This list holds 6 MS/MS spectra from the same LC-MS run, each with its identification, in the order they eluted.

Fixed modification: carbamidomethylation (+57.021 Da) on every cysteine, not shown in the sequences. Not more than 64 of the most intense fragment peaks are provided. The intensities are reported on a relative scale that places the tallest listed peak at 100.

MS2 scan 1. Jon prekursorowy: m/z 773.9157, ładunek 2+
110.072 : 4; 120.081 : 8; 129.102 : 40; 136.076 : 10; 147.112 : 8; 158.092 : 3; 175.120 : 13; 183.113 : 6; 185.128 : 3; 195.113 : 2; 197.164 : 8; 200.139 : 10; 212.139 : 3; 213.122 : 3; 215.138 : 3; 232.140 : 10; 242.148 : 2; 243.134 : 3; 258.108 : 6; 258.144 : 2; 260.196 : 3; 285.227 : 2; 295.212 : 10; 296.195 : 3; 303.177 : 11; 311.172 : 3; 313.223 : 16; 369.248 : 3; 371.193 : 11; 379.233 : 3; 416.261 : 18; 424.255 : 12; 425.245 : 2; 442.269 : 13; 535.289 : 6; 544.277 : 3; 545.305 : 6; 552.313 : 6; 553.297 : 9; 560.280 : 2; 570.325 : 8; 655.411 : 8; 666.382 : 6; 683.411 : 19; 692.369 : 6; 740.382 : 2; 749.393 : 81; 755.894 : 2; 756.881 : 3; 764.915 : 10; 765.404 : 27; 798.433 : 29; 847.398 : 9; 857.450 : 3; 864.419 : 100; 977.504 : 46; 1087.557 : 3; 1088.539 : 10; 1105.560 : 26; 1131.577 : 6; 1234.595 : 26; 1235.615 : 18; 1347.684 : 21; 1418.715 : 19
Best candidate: KALEQLN[+0.9840]GFELAGR
Est. probability: 99%
Peak identities:
110.072 : 4 <n/a>; 120.081 : 8 <F immonium>; 129.102 : 40 <n/a>; 136.076 : 10 <n/a>; 147.112 : 8 <n/a>; 158.092 : 3 <y1-NH3>; 175.120 : 13 <y1>; 183.113 : 6 <b2-NH3>; 185.128 : 3 <internal AL>; 195.113 : 2 <n/a>; 197.164 : 8 <n/a>; 200.139 : 10 <b2>; 212.139 : 3 <n/a>; 213.122 : 3 <n/a>; 215.138 : 3 <internal LE-CO>; 232.140 : 10 <y2>; 242.148 : 2 <internal QL>; 243.134 : 3 <internal LE>; 258.108 : 6 <internal EQ>; 258.144 : 2 <n/a>; 260.196 : 3 <n/a>; 285.227 : 2 <a3>; 295.212 : 10 <b3-H2O>; 296.195 : 3 <b3-NH3>; 303.177 : 11 <y3>; 311.172 : 3 <n/a>; 313.223 : 16 <b3>; 369.248 : 3 <n/a>; 371.193 : 11 <internal LEQ>; 379.233 : 3 <n/a>; 416.261 : 18 <y4>; 424.255 : 12 <b4-H2O>; 425.245 : 2 <b4-NH3>; 442.269 : 13 <b4>; 535.289 : 6 <n/a>; 544.277 : 3 <y10-H2O^2+>; 545.305 : 6 <y5>; 552.313 : 6 <b5-H2O>; 553.297 : 9 <b5-NH3>; 560.280 : 2 <n/a>; 570.325 : 8 <b5>; 655.411 : 8 <a6>; 666.382 : 6 <b6-NH3>; 683.411 : 19 <b6>; 692.369 : 6 <y6>; 740.382 : 2 <n/a>; 749.393 : 81 <y7>; 755.894 : 2 <n/a>; 756.881 : 3 <n/a>; 764.915 : 10 <precursor-H2O^2+>; 765.404 : 27 <precursor-NH3^2+>; 798.433 : 29 <b7>; 847.398 : 9 <y8-NH3>; 857.450 : 3 <n/a>; 864.419 : 100 <y8>; 977.504 : 46 <y9>; 1087.557 : 3 <y10-H2O>; 1088.539 : 10 <y10-NH3>; 1105.560 : 26 <y10>; 1131.577 : 6 <b10>; 1234.595 : 26 <y11>; 1235.615 : 18 <n/a>; 1347.684 : 21 <y12>; 1418.715 : 19 <y13>

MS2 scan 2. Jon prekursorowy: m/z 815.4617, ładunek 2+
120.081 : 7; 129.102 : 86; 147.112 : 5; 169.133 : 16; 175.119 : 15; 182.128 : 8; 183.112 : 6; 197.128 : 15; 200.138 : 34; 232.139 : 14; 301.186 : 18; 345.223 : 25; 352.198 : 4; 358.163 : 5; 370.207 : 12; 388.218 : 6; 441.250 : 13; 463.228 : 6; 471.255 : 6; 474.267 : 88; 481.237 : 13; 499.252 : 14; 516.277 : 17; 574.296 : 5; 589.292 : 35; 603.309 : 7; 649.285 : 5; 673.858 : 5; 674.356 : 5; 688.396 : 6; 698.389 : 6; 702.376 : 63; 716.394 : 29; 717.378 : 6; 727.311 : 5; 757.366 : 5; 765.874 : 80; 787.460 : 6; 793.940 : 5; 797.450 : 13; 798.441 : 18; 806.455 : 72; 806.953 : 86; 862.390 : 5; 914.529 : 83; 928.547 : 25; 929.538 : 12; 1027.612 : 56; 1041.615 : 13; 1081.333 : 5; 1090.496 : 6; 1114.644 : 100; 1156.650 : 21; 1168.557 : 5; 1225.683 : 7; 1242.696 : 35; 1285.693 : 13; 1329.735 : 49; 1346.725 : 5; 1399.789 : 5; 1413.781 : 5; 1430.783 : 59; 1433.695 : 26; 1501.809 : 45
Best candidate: KATSQSLVILDELGR
Est. probability: 99%
Peak identities:
120.081 : 7 <n/a>; 129.102 : 86 <n/a>; 147.112 : 5 <n/a>; 169.133 : 16 <n/a>; 175.119 : 15 <y1>; 182.128 : 8 <b2-H2O>; 183.112 : 6 <b2-NH3>; 197.128 : 15 <n/a>; 200.138 : 34 <b2>; 232.139 : 14 <y2>; 301.186 : 18 <b3>; 345.223 : 25 <y3>; 352.198 : 4 <n/a>; 358.163 : 5 <internal LDE>; 370.207 : 12 <b4-H2O>; 388.218 : 6 <b4>; 441.250 : 13 <n/a>; 463.228 : 6 <n/a>; 471.255 : 6 <n/a>; 474.267 : 88 <y4>; 481.237 : 13 <n/a>; 499.252 : 14 <b5-NH3>; 516.277 : 17 <b5>; 574.296 : 5 <n/a>; 589.292 : 35 <y5>; 603.309 : 7 <b6>; 649.285 : 5 <n/a>; 673.858 : 5 <n/a>; 674.356 : 5 <n/a>; 688.396 : 6 <a7>; 698.389 : 6 <n/a>; 702.376 : 63 <y6>; 716.394 : 29 <b7>; 717.378 : 6 <n/a>; 727.311 : 5 <n/a>; 757.366 : 5 <n/a>; 765.874 : 80 <n/a>; 787.460 : 6 <n/a>; 793.940 : 5 <n/a>; 797.450 : 13 <b8-H2O>; 798.441 : 18 <b8-NH3>; 806.455 : 72 <precursor-H2O^2+>; 806.953 : 86 <precursor-NH3^2+>; 862.390 : 5 <n/a>; 914.529 : 83 <y8>; 928.547 : 25 <b9>; 929.538 : 12 <n/a>; 1027.612 : 56 <y9>; 1041.615 : 13 <n/a>; 1081.333 : 5 <n/a>; 1090.496 : 6 <n/a>; 1114.644 : 100 <y10>; 1156.650 : 21 <b11>; 1168.557 : 5 <n/a>; 1225.683 : 7 <y11-NH3>; 1242.696 : 35 <y11>; 1285.693 : 13 <b12>; 1329.735 : 49 <y12>; 1346.725 : 5 <n/a>; 1399.789 : 5 <n/a>; 1413.781 : 5 <n/a>; 1430.783 : 59 <y13>; 1433.695 : 26 <n/a>; 1501.809 : 45 <y14>

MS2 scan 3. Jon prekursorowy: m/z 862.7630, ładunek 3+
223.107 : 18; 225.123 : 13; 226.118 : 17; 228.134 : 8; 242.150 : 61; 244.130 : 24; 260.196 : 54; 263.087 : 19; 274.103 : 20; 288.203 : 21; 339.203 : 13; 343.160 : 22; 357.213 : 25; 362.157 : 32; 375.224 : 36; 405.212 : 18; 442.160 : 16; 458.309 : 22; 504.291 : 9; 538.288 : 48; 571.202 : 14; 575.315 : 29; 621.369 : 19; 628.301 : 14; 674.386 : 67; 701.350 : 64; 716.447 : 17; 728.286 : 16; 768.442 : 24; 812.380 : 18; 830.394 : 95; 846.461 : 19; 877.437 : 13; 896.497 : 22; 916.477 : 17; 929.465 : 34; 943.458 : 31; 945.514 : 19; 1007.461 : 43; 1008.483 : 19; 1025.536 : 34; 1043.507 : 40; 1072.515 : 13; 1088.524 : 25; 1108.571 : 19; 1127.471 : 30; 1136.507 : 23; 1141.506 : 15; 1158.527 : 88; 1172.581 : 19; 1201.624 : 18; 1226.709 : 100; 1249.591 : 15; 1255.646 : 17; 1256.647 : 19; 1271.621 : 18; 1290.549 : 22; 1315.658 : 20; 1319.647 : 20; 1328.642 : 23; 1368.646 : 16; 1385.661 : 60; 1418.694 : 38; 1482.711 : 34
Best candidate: DKIFAVGGQN[+0.9840]GLGGLDNVEYYDIK
Est. probability: 95%
Peak identities:
223.107 : 18 <n/a>; 225.123 : 13 <n/a>; 226.118 : 17 <b2-H2O>; 228.134 : 8 <internal AVG>; 242.150 : 61 <n/a>; 244.130 : 24 <b2>; 260.196 : 54 <y2>; 263.087 : 19 <n/a>; 274.103 : 20 <n/a>; 288.203 : 21 <n/a>; 339.203 : 13 <b3-H2O>; 343.160 : 22 <internal LDN>; 357.213 : 25 <b3>; 362.157 : 32 <n/a>; 375.224 : 36 <y3>; 405.212 : 18 <n/a>; 442.160 : 16 <internal YYD>; 458.309 : 22 <n/a>; 504.291 : 9 <b4>; 538.288 : 48 <y4>; 571.202 : 14 <internal EYYD>; 575.315 : 29 <b5>; 621.369 : 19 <n/a>; 628.301 : 14 <n/a>; 674.386 : 67 <b6>; 701.350 : 64 <y5>; 716.447 : 17 <n/a>; 728.286 : 16 <n/a>; 768.442 : 24 <n/a>; 812.380 : 18 <y6-H2O>; 830.394 : 95 <y6>; 846.461 : 19 <n/a>; 877.437 : 13 <n/a>; 896.497 : 22 <n/a>; 916.477 : 17 <b9>; 929.465 : 34 <y7>; 943.458 : 31 <b19^2+>; 945.514 : 19 <n/a>; 1007.461 : 43 <n/a>; 1008.483 : 19 <n/a>; 1025.536 : 34 <n/a>; 1043.507 : 40 <y8>; 1072.515 : 13 <n/a>; 1088.524 : 25 <b11>; 1108.571 : 19 <n/a>; 1127.471 : 30 <n/a>; 1136.507 : 23 <n/a>; 1141.506 : 15 <y9-NH3>; 1158.527 : 88 <y9>; 1172.581 : 19 <n/a>; 1201.624 : 18 <b12>; 1226.709 : 100 <n/a>; 1249.591 : 15 <n/a>; 1255.646 : 17 <n/a>; 1256.647 : 19 <n/a>; 1271.621 : 18 <y10>; 1290.549 : 22 <n/a>; 1315.658 : 20 <b14>; 1319.647 : 20 <n/a>; 1328.642 : 23 <y11>; 1368.646 : 16 <y12-NH3>; 1385.661 : 60 <y12>; 1418.694 : 38 <n/a>; 1482.711 : 34 <n/a>

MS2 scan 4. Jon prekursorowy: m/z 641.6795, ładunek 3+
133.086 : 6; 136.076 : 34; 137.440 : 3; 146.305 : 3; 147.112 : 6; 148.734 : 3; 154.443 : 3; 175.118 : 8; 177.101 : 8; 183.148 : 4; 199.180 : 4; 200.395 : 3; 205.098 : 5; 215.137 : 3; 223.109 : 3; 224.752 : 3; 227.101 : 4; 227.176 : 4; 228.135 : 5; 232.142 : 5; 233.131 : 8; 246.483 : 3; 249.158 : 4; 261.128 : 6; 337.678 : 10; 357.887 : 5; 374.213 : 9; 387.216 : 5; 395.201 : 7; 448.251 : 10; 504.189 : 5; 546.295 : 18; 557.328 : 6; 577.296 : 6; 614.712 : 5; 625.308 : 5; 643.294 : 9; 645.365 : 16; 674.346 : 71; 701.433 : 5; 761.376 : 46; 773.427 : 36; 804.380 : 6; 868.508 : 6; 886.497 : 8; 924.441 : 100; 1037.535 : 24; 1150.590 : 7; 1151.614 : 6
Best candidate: M[+15.9949]LLTAVQLLYSPESSVR
Est. probability: 99%
Peak identities:
133.086 : 6 <n/a>; 136.076 : 34 <Y immonium>; 137.440 : 3 <n/a>; 146.305 : 3 <n/a>; 147.112 : 6 <n/a>; 148.734 : 3 <n/a>; 154.443 : 3 <n/a>; 175.118 : 8 <y1>; 177.101 : 8 <n/a>; 183.148 : 4 <n/a>; 199.180 : 4 <internal LL-CO>; 200.395 : 3 <n/a>; 205.098 : 5 <n/a>; 215.137 : 3 <internal LT>; 223.109 : 3 <n/a>; 224.752 : 3 <n/a>; 227.101 : 4 <internal PE>; 227.176 : 4 <internal LL>; 228.135 : 5 <internal VQ>; 232.142 : 5 <n/a>; 233.131 : 8 <a2>; 246.483 : 3 <n/a>; 249.158 : 4 <n/a>; 261.128 : 6 <b2>; 337.678 : 10 <y6^2+>; 357.887 : 5 <n/a>; 374.213 : 9 <b3>; 387.216 : 5 <n/a>; 395.201 : 7 <n/a>; 448.251 : 10 <y4>; 504.189 : 5 <n/a>; 546.295 : 18 <b5>; 557.328 : 6 <n/a>; 577.296 : 6 <y5>; 614.712 : 5 <n/a>; 625.308 : 5 <n/a>; 643.294 : 9 <n/a>; 645.365 : 16 <b6>; 674.346 : 71 <y6>; 701.433 : 5 <n/a>; 761.376 : 46 <y7>; 773.427 : 36 <b7>; 804.380 : 6 <n/a>; 868.508 : 6 <b8-H2O>; 886.497 : 8 <b8>; 924.441 : 100 <y8>; 1037.535 : 24 <y9>; 1150.590 : 7 <y10>; 1151.614 : 6 <n/a>

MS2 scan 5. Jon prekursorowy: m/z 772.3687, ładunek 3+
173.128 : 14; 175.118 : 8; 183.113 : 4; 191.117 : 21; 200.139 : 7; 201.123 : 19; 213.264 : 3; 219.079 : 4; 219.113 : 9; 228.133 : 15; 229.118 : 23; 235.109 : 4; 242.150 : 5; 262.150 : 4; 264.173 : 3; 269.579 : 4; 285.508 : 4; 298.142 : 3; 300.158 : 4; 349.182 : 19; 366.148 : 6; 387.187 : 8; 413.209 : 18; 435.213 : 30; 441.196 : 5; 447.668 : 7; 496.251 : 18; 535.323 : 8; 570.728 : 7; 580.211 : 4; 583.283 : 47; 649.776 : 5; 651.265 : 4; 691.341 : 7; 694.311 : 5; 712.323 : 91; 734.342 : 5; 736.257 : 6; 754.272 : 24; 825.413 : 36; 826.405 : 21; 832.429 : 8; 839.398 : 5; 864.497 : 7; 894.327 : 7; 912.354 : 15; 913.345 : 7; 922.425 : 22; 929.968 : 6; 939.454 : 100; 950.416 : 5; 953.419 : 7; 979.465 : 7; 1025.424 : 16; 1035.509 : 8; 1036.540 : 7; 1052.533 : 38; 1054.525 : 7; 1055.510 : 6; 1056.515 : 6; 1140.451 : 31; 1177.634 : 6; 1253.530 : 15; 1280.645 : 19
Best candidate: [+42.0106]-SSMGMDISAIDLINIESFSSR
Est. probability: 99%
Peak identities:
173.128 : 14 <internal IS-CO>; 175.118 : 8 <y1>; 183.113 : 4 <internal IS-H2O>; 191.117 : 21 <n/a>; 200.139 : 7 <internal IN-CO>; 201.123 : 19 <internal IS>; 213.264 : 3 <n/a>; 219.079 : 4 <internal SM>; 219.113 : 9 <n/a>; 228.133 : 15 <internal IN>; 229.118 : 23 <internal DI>; 235.109 : 4 <internal SF>; 242.150 : 5 <n/a>; 262.150 : 4 <y2>; 264.173 : 3 <n/a>; 269.579 : 4 <n/a>; 285.508 : 4 <n/a>; 298.142 : 3 <n/a>; 300.158 : 4 <n/a>; 349.182 : 19 <y3>; 366.148 : 6 <n/a>; 387.187 : 8 <internal DISA>; 413.209 : 18 <y7^2+>; 435.213 : 30 <n/a>; 441.196 : 5 <n/a>; 447.668 : 7 <n/a>; 496.251 : 18 <y4>; 535.323 : 8 <n/a>; 570.728 : 7 <n/a>; 580.211 : 4 <n/a>; 583.283 : 47 <y5>; 649.776 : 5 <n/a>; 651.265 : 4 <n/a>; 691.341 : 7 <n/a>; 694.311 : 5 <y6-H2O>; 712.323 : 91 <y6>; 734.342 : 5 <n/a>; 736.257 : 6 <n/a>; 754.272 : 24 <n/a>; 825.413 : 36 <y7>; 826.405 : 21 <n/a>; 832.429 : 8 <n/a>; 839.398 : 5 <n/a>; 864.497 : 7 <n/a>; 894.327 : 7 <n/a>; 912.354 : 15 <n/a>; 913.345 : 7 <n/a>; 922.425 : 22 <y8-NH3>; 929.968 : 6 <n/a>; 939.454 : 100 <y8>; 950.416 : 5 <n/a>; 953.419 : 7 <n/a>; 979.465 : 7 <n/a>; 1025.424 : 16 <n/a>; 1035.509 : 8 <y9-NH3>; 1036.540 : 7 <n/a>; 1052.533 : 38 <y9>; 1054.525 : 7 <n/a>; 1055.510 : 6 <n/a>; 1056.515 : 6 <n/a>; 1140.451 : 31 <n/a>; 1177.634 : 6 <n/a>; 1253.530 : 15 <n/a>; 1280.645 : 19 <y11>

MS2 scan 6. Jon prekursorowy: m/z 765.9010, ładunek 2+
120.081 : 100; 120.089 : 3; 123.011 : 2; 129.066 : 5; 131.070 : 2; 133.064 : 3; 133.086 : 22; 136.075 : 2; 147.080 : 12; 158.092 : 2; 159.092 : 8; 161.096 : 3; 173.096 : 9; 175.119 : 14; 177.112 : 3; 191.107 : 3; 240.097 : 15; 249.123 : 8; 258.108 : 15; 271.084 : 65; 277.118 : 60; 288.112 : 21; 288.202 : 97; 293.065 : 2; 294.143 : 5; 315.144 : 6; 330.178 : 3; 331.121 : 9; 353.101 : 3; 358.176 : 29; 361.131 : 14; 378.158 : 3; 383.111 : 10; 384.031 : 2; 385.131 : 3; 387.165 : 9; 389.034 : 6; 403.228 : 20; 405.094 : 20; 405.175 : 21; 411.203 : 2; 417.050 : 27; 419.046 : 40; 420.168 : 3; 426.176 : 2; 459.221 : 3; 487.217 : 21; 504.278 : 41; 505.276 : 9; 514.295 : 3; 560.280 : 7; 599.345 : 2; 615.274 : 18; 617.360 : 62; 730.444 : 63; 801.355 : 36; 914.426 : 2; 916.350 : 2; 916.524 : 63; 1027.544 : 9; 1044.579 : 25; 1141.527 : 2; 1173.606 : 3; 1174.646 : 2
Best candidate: [-17.0265]-QVFEQWLLTDLR
Est. probability: 99%
Peak identities:
120.081 : 100 <F immonium>; 120.089 : 3 <n/a>; 123.011 : 2 <n/a>; 129.066 : 5 <n/a>; 131.070 : 2 <n/a>; 133.064 : 3 <n/a>; 133.086 : 22 <n/a>; 136.075 : 2 <n/a>; 147.080 : 12 <n/a>; 158.092 : 2 <y1-NH3>; 159.092 : 8 <W immonium>; 161.096 : 3 <n/a>; 173.096 : 9 <n/a>; 175.119 : 14 <y1>; 177.112 : 3 <n/a>; 191.107 : 3 <n/a>; 240.097 : 15 <internal EQ-H2O>; 249.123 : 8 <internal FE-CO>; 258.108 : 15 <internal EQ>; 271.084 : 65 <n/a>; 277.118 : 60 <internal FE>; 288.112 : 21 <n/a>; 288.202 : 97 <y2>; 293.065 : 2 <n/a>; 294.143 : 5 <n/a>; 315.144 : 6 <internal QW>; 330.178 : 3 <a3>; 331.121 : 9 <n/a>; 353.101 : 3 <n/a>; 358.176 : 29 <b3>; 361.131 : 14 <n/a>; 378.158 : 3 <n/a>; 383.111 : 10 <n/a>; 384.031 : 2 <n/a>; 385.131 : 3 <n/a>; 387.165 : 9 <internal FEQ-H2O>; 389.034 : 6 <n/a>; 403.228 : 20 <y3>; 405.094 : 20 <n/a>; 405.175 : 21 <internal FEQ>; 411.203 : 2 <n/a>; 417.050 : 27 <n/a>; 419.046 : 40 <n/a>; 420.168 : 3 <n/a>; 426.176 : 2 <n/a>; 459.221 : 3 <a4>; 487.217 : 21 <b4>; 504.278 : 41 <y4>; 505.276 : 9 <n/a>; 514.295 : 3 <n/a>; 560.280 : 7 <n/a>; 599.345 : 2 <y5-H2O>; 615.274 : 18 <b5>; 617.360 : 62 <y5>; 730.444 : 63 <y6>; 801.355 : 36 <b6>; 914.426 : 2 <n/a>; 916.350 : 2 <n/a>; 916.524 : 63 <y7>; 1027.544 : 9 <n/a>; 1044.579 : 25 <y8>; 1141.527 : 2 <n/a>; 1173.606 : 3 <n/a>; 1174.646 : 2 <n/a>

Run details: The sample is from Homo sapiens. Experimental condition: method: label-free. Digested with trypsin. Fragmentation: HCD.